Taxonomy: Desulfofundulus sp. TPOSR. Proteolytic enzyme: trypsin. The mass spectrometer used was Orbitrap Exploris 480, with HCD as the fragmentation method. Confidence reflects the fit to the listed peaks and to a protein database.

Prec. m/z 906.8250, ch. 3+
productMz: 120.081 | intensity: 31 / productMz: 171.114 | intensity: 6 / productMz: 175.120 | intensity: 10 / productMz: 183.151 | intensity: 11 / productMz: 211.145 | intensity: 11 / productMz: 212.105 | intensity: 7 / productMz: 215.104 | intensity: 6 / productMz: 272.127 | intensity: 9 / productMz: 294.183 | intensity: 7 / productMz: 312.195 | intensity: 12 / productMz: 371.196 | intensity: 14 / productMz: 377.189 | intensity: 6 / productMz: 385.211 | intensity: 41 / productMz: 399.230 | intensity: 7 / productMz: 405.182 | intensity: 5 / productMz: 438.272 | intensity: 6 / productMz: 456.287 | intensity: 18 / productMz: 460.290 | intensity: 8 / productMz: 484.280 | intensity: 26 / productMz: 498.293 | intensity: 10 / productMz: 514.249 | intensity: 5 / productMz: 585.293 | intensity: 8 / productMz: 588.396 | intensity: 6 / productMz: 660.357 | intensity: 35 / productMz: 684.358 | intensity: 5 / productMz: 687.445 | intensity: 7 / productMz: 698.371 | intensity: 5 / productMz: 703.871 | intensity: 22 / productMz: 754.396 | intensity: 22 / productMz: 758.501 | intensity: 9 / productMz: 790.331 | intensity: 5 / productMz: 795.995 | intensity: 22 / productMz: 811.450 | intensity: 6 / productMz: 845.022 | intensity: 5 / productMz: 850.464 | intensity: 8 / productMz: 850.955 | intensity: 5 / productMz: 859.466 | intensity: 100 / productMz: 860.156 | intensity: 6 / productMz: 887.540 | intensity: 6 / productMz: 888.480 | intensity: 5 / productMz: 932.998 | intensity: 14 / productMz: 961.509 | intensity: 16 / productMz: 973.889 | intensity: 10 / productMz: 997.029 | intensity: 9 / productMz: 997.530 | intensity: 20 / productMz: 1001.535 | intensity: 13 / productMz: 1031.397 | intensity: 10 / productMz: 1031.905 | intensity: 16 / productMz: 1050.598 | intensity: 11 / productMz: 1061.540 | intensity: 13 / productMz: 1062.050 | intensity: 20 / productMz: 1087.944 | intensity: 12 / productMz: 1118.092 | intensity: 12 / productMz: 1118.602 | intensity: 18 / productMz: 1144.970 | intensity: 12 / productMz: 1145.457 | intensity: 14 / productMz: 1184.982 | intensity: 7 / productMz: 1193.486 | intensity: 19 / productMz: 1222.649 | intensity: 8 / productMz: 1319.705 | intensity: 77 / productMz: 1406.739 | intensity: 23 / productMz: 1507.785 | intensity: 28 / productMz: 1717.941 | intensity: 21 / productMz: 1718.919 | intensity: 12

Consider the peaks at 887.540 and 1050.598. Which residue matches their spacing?
They sit 163.058 apart, and that matches tyrosine (Y) (residue mass 163.063).

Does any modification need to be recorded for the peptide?
None to report.

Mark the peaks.
175.120 is y1, 460.290 is y4, 887.540 is y8, 1050.598 is y9, 1222.649 is y11, 1319.705 is y12, 660.357 is y12 2+, 1406.739 is y13, 703.871 is y13 2+, 1507.785 is y14, 754.396 is y14 2+, 859.466 is y16 2+, 932.998 is y17 2+, 961.509 is y18 2+, 997.029 is y19 2+, 1061.540 is y20 2+, 1118.092 is y21 2+, 171.114 is b2, 385.211 is b4, 484.280 is b5, 1001.535 is b10, 850.464 is y16-H2O 2+, 850.955 is y16-NH3 2+, 456.287 is a5, 183.151 is PI-CO internal, 211.145 is PI internal, 215.104 is VD internal, 272.127 is GVD internal, 294.183 is PIT-H2O internal, 312.195 is PIT internal, 371.196 is GVDV internal, 405.182 is EAGF internal, 120.081 is immonium F, 997.530 is y19 2+ M+1, 1062.050 is y20 2+ M+1, 1118.602 is y21 2+ M+1

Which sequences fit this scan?
LGVDVIEAGFPITSPGDYEAVKTIAR
Assignment confidence: 99%

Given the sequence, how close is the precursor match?
Theoretical m/z = 906.8165, thus error = +9.4 ppm.

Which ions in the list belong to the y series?
y1, y4, y8, y9, y11, y12, y13, y14, y16, y17, y18, y19, y20 and y21.

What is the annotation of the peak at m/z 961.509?
m/z: 961.509 | Ion: y18 2+ | Description: the last 18 residues (GFPITSPGDYEAVKTIAR), charge 2+

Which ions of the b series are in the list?
b2, b4, b5 and b10.